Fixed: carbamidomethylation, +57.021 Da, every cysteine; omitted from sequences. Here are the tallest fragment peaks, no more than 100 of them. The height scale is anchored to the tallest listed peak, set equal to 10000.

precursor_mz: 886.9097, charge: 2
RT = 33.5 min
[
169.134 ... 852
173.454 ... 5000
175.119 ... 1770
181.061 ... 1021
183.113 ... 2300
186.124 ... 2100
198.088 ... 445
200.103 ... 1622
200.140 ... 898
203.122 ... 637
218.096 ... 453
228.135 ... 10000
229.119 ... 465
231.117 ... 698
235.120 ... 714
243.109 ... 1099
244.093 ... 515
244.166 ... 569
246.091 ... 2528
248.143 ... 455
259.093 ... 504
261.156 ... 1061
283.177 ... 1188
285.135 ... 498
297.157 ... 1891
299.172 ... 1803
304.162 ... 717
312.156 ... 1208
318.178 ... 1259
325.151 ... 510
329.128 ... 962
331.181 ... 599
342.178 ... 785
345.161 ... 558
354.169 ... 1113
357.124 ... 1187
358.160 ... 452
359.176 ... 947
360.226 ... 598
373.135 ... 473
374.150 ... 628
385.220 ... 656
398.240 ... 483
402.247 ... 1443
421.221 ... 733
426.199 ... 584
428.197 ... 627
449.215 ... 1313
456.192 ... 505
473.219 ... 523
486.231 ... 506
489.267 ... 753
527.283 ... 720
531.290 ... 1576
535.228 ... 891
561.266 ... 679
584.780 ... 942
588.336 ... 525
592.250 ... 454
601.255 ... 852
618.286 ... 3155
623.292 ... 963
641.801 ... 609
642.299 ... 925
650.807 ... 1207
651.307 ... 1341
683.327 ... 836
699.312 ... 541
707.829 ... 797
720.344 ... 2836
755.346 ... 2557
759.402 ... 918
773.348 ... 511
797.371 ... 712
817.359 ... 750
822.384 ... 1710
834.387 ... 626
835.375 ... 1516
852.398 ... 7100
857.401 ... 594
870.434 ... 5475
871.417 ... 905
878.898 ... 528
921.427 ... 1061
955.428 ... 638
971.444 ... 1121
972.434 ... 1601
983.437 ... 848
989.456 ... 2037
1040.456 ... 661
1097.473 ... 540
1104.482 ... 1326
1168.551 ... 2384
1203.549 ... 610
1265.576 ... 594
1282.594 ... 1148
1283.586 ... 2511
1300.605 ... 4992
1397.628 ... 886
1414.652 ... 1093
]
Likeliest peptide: GAVMNPVDHPHGGGEGKN
Est. probability: 99%
PTMs: none
Elemental formula: C73H113N25O25S
Monoisotopic mass: 1771.8060 Da
Precursor mass error: -0.7 ppm
Share of listed intensity explained: 54%
Protein: Large ribosomal subunit protein uL2 (rplB, Q8RIF8)
Observed mass: 1771.805 Da
Residues the ladder does not order: G1-V3, G13-E15, K17-N18
What each peak is: 228.14 [b3+], 852.40 [y9+], 1300.61 [y13+], 618.29 [y7+], 755.35 [y8+], 246.09 [int(MN)], 1283.59 [y13-NH3+], 186.12 [int(GK)], 989.46 [y10+], 972.43 [y10-NH3+], 835.38 [y9-NH3+], 651.31 [y13++ M+1], 1104.48 [y11+], 449.22 [int(PVDH)], 318.18 [y3+], 312.16 [int(PVD)], 650.81 [y13++], 1282.59 [y13-H2O+], 971.44 [y10-H2O+], 1414.65 [y14+], 261.16 [y2+], 921.43 [b9+], 359.18 [b4+], 642.30 [y13-NH3++], 200.14 [a3+], 535.23 [int(PHGGGE)], 1397.63 [y14-NH3+], 601.26 [y7-NH3+], 683.33 [int(PVDHPH)], 707.83 [y14++], 235.12 [int(HP)], 231.12 [int(VM)], 561.27 [y6+], 203.12 [int(VM-CO)], 834.39 [y9-H2O+], 1203.55 [y12+], 641.80 [y13-H2O++], 331.18 [a4+], 426.20 [int(NPVD)], 345.16 [int(VMN)], 699.31 [y14-NH3++], 473.22 [b5+], 244.09 [int(GGE)], 773.35 [y15++], 486.23 [y5-H2O+], 456.19 [b5-NH3+], 218.10 [int(MN-CO)]

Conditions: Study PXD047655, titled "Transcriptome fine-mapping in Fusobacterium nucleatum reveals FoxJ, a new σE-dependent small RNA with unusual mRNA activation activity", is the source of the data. The biological source of the sample is Fusobacterium nucleatum subsp. nucleatum ATCC 23726. Sample conditions: strain: ATCC 23726; material: cells; genome: NZ_CP028109.1. The proteins underwent trypsin digestion. These are HCD spectra acquired on Orbitrap Fusion.